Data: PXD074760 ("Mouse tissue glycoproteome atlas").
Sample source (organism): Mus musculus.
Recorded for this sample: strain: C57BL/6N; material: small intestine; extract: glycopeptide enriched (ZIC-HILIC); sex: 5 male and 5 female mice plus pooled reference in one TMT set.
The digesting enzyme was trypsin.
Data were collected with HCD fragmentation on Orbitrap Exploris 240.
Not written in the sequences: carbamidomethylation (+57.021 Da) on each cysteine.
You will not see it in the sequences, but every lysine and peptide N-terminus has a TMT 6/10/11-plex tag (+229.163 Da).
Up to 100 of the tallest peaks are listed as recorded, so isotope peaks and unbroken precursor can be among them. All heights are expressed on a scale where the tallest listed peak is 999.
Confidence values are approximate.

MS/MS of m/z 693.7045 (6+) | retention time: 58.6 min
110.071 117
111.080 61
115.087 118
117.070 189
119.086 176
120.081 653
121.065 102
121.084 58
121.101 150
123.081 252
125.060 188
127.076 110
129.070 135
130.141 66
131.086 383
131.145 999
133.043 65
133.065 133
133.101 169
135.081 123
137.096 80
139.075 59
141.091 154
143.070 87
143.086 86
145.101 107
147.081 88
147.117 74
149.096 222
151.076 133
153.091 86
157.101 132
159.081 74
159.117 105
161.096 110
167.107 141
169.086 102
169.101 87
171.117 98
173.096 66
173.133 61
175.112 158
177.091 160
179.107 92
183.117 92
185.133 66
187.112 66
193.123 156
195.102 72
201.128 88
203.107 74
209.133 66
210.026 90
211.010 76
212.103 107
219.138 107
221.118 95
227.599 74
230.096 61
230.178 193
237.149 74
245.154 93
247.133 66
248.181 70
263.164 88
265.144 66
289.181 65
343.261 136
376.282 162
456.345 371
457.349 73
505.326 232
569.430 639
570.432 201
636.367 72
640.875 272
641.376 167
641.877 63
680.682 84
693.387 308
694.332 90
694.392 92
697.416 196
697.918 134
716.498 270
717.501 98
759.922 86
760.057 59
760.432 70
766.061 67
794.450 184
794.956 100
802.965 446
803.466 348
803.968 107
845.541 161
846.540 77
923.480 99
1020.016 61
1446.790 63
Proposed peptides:
1) IIIFEQENFQGHSHELSGPCPNLKETGMEK 90%
PTMs: only the fixed ones; Precursor mass error: +12.1 ppm; Explained intensity: 46%; Backbone bonds with an ion: 14 of 29; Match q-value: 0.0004; From protein: Beta-crystallin B2 (Crybb2, P62696); Protein positions: 19-48
Assigned peaks: y1 = 376.28; y2 = 505.33; y3 = 636.37; y6 = 923.48; y7²⁺ = 640.88; y8²⁺ = 697.42; y10²⁺ = 802.97; b1 = 343.26; b2 = 456.35; b3 = 569.43; b4 = 716.50; b5 = 845.54; b15²⁺ = 1020.02; b18³⁺ = 766.06; y10-NH3²⁺ = 794.45; Imm-H = 110.07; Imm-F = 120.08; Imm-C(cam) = 133.04; reporter ion = 130.14; reporter ion = 131.15; Imm-F isotope = 121.08; b2 isotope = 457.35; b3 isotope = 570.43; y7²⁺ isotope = 641.38; y7²⁺ 2nd isotope = 641.88; y8²⁺ isotope = 697.92; b4 isotope = 717.50; y10-NH3²⁺ isotope = 794.96; y10²⁺ isotope = 803.47; y10²⁺ 2nd isotope = 803.97; b5 isotope = 846.54